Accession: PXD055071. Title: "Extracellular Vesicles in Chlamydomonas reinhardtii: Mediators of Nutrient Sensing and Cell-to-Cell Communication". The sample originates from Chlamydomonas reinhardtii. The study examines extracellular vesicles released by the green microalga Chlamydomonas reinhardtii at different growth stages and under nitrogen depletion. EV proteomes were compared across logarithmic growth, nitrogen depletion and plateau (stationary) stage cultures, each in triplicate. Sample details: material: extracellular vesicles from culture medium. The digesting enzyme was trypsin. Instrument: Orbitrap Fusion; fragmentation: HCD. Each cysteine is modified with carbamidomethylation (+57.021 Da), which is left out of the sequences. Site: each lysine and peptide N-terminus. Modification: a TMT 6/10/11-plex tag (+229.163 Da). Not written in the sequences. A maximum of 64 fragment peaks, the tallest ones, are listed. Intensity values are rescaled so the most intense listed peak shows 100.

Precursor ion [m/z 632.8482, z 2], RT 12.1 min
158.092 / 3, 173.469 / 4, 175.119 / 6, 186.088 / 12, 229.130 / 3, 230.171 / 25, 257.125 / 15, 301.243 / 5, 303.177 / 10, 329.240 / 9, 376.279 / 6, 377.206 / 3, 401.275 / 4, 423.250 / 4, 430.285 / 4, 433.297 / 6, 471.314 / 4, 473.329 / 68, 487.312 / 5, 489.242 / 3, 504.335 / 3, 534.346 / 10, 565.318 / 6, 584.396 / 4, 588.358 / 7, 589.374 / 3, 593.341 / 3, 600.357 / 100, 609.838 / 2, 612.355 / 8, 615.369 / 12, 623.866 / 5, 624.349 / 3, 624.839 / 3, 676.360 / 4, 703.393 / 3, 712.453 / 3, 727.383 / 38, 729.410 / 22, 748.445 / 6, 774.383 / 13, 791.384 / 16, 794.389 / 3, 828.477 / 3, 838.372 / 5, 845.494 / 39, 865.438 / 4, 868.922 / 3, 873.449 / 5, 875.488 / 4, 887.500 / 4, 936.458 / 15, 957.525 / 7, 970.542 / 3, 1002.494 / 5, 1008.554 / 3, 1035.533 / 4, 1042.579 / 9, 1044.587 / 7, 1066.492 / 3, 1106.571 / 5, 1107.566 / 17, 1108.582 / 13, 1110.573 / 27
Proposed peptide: VAAIQM[+31.9898]TGGR
Conf.: 40%
Neutral mass: 1263.682 Da
Peaks accounted for: 175.119 y1 +R; 794.389 y7; 936.458 y9 +AA; 329.240 b1 +V; 471.314 b3 +AA; 584.396 b4 +I; 712.453 b5 +Q; 875.488 b6 +M[+31.9898]; 158.092 y1-NH3; 301.243 a1; 230.171 whole tag